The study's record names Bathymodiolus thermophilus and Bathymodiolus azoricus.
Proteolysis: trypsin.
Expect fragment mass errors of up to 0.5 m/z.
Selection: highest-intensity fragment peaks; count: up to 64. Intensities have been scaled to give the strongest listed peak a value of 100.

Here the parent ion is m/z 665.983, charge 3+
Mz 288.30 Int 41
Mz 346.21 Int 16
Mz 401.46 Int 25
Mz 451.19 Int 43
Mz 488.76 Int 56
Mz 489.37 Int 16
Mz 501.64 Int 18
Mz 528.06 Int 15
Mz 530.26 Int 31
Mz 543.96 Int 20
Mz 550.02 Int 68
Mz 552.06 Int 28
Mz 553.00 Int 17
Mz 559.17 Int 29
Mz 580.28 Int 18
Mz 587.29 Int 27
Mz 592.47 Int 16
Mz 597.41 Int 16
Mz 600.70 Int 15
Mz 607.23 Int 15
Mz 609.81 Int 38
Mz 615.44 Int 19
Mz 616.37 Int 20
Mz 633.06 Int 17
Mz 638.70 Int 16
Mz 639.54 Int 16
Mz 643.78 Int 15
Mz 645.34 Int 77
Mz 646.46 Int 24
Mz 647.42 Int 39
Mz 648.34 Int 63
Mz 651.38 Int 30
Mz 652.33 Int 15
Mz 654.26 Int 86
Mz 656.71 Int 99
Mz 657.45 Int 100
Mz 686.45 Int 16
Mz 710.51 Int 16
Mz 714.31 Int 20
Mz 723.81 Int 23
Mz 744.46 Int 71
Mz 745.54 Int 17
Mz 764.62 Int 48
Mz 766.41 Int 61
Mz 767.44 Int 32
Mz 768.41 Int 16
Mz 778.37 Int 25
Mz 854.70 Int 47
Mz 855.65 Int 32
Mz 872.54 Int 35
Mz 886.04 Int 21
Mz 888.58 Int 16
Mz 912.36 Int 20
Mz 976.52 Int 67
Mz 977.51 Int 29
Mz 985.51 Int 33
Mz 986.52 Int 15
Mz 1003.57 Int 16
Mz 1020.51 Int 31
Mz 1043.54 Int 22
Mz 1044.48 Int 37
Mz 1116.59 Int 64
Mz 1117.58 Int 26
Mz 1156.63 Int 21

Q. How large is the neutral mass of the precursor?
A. 1994.927 Da. Working: subtract the proton mass 1.00728 from the m/z, then multiply by 3.

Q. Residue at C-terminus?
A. Arginine, written R.

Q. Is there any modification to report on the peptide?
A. Yes. On the peptide: oxidation on M5 and oxidation on M16.

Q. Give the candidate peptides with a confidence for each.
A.
- ETSSM[+15.9949]IINQPLDTVEM[+15.9949]R - very high, 99%

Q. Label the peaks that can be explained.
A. 451.19 (y3+); 488.76 (y8++); 543.96 (y9-H2O++); 609.81 (y10++); 651.38 (y5+); 652.33 (y5+ M+1); 723.81 (b13++); 764.62 (b14-H2O++); 766.41 (y6+); 767.44 (y6+ M+1); 778.37 (b7+); 976.52 (y8+); 977.51 (y8+ M+1); 1020.51 (b9+)